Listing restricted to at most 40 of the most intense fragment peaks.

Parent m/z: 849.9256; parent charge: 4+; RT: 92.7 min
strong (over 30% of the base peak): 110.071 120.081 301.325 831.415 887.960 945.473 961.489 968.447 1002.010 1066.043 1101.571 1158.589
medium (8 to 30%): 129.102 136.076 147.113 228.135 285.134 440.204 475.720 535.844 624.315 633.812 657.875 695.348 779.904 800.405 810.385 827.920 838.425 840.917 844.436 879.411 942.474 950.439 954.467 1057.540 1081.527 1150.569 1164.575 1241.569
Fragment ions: {"945.473": "y16++", "1002.010": "y17++", "968.447": "b9+", "1158.589": "y20++", "887.960": "y15++", "110.071": "immonium H", "1101.571": "y19++", "1066.043": "y18++", "831.415": "y14++", "120.081": "immonium F", "285.134": "b2+", "1057.540": "y18-NH3++", "1081.527": "b10+", "624.315": "b5+", "475.720": "b9-H2O++", "129.102": "y1-H2O+", "147.113": "y1+", "633.812": "b12++", "879.411": "b8-H2O+", "440.204": "b8-H2O++", "950.439": "b9-H2O+", "657.875": "y11++", "228.135": "int(IN)", "810.385": "b7+", "535.844": "y9++", "695.348": "b6+", "779.904": "y13++"}
Matches:
#1 HFPELADSAINAQLDLCEDEDVSIRRQAIK: high
Molecular formula: C145H234N42O50S
Mass error: -1.4 ppm
Bond coverage: 16 of 29
Organism: Mus musculus
Neutral mass: 3395.673 Da
Order taken from the database: H1-F2, P3-L5, S8-A9, E18-D19, E20-D21, V22-I29

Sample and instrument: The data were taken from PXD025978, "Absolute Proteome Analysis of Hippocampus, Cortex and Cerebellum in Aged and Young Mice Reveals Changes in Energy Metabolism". Sample species: Mus musculus. Recorded for this sample: strain: C57BL/10J; extract: SDS lysate, MED FASP LysC and trypsin digest. The sample was digested using trypsin. The fragmentation method was HCD, and the measurements were made on Q Exactive HF.